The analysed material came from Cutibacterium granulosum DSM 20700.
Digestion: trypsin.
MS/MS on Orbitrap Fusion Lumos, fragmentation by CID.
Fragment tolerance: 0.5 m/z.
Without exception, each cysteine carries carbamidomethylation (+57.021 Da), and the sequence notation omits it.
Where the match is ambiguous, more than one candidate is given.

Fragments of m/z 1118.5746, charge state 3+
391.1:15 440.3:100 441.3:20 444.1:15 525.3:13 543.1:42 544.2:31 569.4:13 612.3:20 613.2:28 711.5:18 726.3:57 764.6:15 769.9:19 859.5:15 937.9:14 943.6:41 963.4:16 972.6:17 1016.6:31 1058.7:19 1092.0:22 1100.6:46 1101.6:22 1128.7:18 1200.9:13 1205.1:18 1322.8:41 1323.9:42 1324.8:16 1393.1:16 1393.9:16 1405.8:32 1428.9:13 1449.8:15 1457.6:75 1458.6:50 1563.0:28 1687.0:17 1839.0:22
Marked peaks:
mz,ion
440.3,y(4)
441.3,y(4) 13C
569.4,y(5)
711.5,y(7)
943.6,b(9)
963.4,b(20)^2
972.6,a(10) or b(29)^3
1016.6,y(30)^3
1058.7,y(10)
1092.0,b(22)^2
1128.7,b(11)
1393.1,b(28)^2
1428.9,y(13)
1457.6,b(29)^2
Top candidate: HGLTPANHN(deam)GKGQ(deam)IVAAGTVEQLEAFAAEPPAR
Estimated probability: 0.30
Other candidates: HGLTPAN(deam)HN(deam)GKGQIVAAGTVEQLEAFAAEPPAR (confidence 0.25); HGLTPANHN(deam)GKGQIVAAGTVEQLEAFAAEPPAR via the M+1 peak (confidence 0.15); something else (confidence 0.30)
Measured neutral mass: 3352.702 Da